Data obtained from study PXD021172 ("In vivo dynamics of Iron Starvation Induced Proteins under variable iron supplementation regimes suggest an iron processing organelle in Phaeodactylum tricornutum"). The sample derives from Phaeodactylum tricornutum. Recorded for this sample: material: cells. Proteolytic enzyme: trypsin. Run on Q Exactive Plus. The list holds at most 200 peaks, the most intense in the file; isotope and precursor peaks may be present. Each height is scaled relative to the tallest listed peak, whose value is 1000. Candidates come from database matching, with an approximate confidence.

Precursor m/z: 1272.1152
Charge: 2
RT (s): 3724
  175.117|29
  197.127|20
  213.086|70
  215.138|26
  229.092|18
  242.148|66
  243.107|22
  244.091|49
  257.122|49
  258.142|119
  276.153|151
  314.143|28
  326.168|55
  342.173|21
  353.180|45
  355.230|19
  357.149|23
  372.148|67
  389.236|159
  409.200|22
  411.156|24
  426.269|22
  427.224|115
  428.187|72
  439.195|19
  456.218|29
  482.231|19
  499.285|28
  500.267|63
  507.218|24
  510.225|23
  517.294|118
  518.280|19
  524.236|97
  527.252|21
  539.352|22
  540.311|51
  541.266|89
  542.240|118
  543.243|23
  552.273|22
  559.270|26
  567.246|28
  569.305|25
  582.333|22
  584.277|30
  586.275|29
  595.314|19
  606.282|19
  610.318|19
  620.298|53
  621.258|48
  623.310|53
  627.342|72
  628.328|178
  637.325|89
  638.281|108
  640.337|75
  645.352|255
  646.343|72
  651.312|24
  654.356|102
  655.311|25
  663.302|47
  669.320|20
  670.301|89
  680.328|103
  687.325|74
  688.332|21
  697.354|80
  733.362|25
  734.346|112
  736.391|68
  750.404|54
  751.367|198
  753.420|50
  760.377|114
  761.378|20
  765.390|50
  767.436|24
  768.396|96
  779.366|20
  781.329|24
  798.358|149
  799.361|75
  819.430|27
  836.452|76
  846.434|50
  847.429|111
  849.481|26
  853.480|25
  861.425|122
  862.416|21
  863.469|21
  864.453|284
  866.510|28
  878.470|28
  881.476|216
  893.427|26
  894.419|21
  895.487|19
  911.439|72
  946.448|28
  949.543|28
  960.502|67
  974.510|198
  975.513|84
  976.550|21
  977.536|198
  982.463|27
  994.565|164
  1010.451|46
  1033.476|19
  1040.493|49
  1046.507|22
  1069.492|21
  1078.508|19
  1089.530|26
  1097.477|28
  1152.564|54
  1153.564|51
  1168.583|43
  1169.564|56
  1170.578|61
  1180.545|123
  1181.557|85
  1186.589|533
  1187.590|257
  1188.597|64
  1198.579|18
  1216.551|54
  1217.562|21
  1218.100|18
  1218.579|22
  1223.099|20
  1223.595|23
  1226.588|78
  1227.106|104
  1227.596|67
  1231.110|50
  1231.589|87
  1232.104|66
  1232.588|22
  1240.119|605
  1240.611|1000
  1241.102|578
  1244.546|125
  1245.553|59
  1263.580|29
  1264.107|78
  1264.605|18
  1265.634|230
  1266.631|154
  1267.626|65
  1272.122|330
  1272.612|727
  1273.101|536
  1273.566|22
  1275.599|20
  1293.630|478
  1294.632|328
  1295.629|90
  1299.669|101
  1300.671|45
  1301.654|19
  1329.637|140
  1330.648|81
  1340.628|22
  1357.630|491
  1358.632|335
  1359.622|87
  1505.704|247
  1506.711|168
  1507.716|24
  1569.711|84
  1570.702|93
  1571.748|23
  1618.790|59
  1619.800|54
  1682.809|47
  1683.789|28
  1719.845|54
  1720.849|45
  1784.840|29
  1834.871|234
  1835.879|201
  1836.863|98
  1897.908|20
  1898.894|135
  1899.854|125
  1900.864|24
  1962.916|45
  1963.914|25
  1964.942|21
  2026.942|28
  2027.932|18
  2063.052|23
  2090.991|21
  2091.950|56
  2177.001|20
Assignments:
276.153: y2
389.236: y3
517.294: y4
645.352: y5
760.377: y6
861.425: y7
974.510: y8
1089.530: y9
1186.589: y10
1299.669: y11
1198.579: y20^2+
1010.451: b8
1097.477: b9
1244.546: b10
1357.630: b11
1569.711: b13
1682.809: b14
2026.942: b17
258.142: y2-H2O
499.285: y4-H2O
627.342: y5-H2O
1168.583: y10-H2O
1169.564: y10-NH3
500.267: b4-H2O
582.333: b5-CH4SO
946.448: b8-CH4SO
1033.476: b9-CH4SO
1180.545: b10-CH4SO
1293.630: b11-CH4SO
1505.704: b13-CH4SO
1618.790: b14-CH4SO
1719.845: b15-CH4SO
1834.871: b16-CH4SO
1962.916: b17-CH4SO
2090.991: b18-CH4SO
1069.492: b18-NH3^2+
1216.551: a10
1329.637: a11
326.168: int LPD
372.148: int DQQ
542.240: int PDLTD
670.301: int PDLTDQ
543.243: int PDLTD M+1
761.378: y6 M+1
975.513: y8 M+1
1170.578: y10-NH3 M+1
1181.557: b10-CH4SO M+1
1187.590: y10 M+1
1188.597: y10 M+2
1217.562: a10 M+1
1245.553: b10 M+1
1294.632: b11-CH4SO M+1
1295.629: b11-CH4SO M+2
1300.671: y11 M+1
1330.648: a11 M+1
1358.632: b11 M+1
1506.711: b13-CH4SO M+1
1507.716: b13-CH4SO M+2
1570.702: b13 M+1
1619.800: b14-CH4SO M+1
1720.849: b15-CH4SO M+1
1835.879: b16-CH4SO M+1
1963.914: b17-CH4SO M+1
2027.932: b17 M+1
Leading candidate: M[+15.9949]RLTQGC[+57.0215]FSFLPDLTDQQIEK (99%)
Modifications: oxidation on M1 and carbamidomethylation on C7; Mass error: -1.5 ppm; Intensity explained: 39%; Taxon: Phaeodactylum tricornutum; Neutral mass: 2542.216 Da; Residues whose order the peaks leave open: R2-F8, E20-K21